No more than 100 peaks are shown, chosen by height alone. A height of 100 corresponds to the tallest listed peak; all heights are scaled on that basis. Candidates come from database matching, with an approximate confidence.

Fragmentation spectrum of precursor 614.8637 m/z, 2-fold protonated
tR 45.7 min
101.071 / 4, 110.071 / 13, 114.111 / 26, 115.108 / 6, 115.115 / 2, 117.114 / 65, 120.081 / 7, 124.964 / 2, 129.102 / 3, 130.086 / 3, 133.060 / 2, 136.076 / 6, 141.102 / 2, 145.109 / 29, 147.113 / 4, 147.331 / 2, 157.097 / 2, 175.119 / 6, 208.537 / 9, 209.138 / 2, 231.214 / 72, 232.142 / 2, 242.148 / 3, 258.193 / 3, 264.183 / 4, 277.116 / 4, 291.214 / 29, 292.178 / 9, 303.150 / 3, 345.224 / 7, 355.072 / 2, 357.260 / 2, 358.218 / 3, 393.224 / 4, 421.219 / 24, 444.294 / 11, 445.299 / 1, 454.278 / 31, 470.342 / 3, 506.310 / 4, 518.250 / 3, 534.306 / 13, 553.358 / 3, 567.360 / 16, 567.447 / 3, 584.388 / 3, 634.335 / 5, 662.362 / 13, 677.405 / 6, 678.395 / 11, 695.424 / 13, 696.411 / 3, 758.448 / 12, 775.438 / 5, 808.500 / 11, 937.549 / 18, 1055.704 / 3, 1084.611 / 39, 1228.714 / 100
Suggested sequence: (+144.10)-FEIQLYK(+144.10)
Conf.: low
Lower-ranked matches: (+144.10)-FELQLYK(+144.10) - low
Mass alone cannot separate the I and L versions.
Matched peaks for the leading candidate: Imm-Q at 101.071, tag reporter at 114.111, tag reporter at 115.108, tag reporter at 115.115, tag reporter at 117.114, Imm-F at 120.081, Imm-Y at 136.076, tag ion at 145.109, a(1) at 264.183, y(1) at 291.214, b(1) at 292.178, a(2) at 393.224, b(2) at 421.219, y(2) at 454.278, a(3) at 506.310, b(3) at 534.306, y(3) at 567.360, b(4) at 662.362, y(4)-H2O at 677.405, y(4)-NH3 at 678.395, y(4) at 695.424, b(5) at 775.438, y(5) at 808.500, y(6) at 937.549, precursor at 1228.714

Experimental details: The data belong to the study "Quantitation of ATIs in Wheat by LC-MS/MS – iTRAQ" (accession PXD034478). The study covers Triticum aestivum and Triticum turgidum subsp. durum. Flour extracted with 50% 1-propanol/Tris/DTT (total extractable protein), acetone precipitation, trypsin digestion, iTRAQ 4-plex labelling, high-pH RP fractionation into 12 fractions, nanoLC on PepMap C18 with Q Exactive HF DDA. Sample details: material: wholemeal flour (grain); extract: total extractable protein (50% 1-propanol, Tris-HCl, DTT), tryptic peptides; itraq mix: control cultivar (114, 116) and ATI-silenced line (115, 117). Enzyme: trypsin. Instrument of acquisition: Q Exactive HF.